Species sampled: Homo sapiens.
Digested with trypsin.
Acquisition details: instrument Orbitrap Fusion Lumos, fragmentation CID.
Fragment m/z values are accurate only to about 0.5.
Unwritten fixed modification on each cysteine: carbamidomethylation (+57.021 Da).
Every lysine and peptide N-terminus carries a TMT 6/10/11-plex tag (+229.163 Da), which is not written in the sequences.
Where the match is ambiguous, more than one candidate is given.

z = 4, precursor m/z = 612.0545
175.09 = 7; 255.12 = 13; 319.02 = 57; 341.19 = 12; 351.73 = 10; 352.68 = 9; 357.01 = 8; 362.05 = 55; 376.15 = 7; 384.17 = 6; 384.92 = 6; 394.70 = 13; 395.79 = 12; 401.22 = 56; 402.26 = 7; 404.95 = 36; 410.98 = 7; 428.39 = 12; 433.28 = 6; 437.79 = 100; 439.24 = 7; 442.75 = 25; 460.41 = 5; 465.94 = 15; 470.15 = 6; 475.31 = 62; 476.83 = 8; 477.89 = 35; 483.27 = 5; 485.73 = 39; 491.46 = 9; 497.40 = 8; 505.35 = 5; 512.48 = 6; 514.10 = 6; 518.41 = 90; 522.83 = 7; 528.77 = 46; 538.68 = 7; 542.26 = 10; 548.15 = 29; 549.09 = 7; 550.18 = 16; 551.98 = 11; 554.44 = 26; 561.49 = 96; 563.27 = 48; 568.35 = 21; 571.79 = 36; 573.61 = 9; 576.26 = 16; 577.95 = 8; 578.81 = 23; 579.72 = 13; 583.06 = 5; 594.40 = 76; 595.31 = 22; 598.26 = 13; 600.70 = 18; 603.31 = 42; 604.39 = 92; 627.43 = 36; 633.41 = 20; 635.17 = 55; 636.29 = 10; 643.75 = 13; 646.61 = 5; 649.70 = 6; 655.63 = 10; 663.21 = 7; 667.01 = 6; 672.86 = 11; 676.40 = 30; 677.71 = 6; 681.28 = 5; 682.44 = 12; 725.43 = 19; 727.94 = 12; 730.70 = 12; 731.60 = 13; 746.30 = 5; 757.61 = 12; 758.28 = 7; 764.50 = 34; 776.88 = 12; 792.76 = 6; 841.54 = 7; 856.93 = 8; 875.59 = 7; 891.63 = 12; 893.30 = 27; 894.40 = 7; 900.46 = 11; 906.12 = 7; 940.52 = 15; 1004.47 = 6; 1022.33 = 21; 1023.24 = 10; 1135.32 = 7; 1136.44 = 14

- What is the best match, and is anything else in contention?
  QRKT[Phospho]EELEEESFPER, probability 99%

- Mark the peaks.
    561.49 b9+++
  604.39 b10+++
  518.41 b8+++
  475.31 b7+++
  401.22 y3
  635.17 y5
  528.77 b9-H3PO4+++
  485.73 b8-H3PO4+++
  571.79 b10-H3PO4+++
  477.89 b4-H3PO4++
  764.50 y6
  548.15 y4
  893.30 y7
  568.35 y9++
  1022.33 y8
  940.52 b11-H2O++
  1136.44 b14++
  727.94 b8-H3PO4++
  776.88 b8++
  900.46 b11-H3PO4++
  636.29 y5 M+1
  542.26 b5-H3PO4++
  856.93 b10-H3PO4++
  175.09 y1
  1135.32 y9
  906.12 b10++
  663.21 b7-H3PO4++
  402.26 y3 M+1
  894.40 y7 M+1
  841.54 b9++
  549.09 y4 M+1
  384.17 y3-NH3
  514.10 b2
  746.30 y6-H2O

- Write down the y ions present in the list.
  y1, y3, y4, y5, y6, y7, y8 and y9.

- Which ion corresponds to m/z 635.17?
  m/z 635.17 corresponds to y5, i.e. the last 5 residues (SFPER), charge 1+.

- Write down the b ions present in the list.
  b2, b7, b8, b9, b10 and b14.

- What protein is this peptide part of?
  Thyroid hormone receptor-associated protein 3 (THRAP3, Q9Y2W1), residues 484 to 498.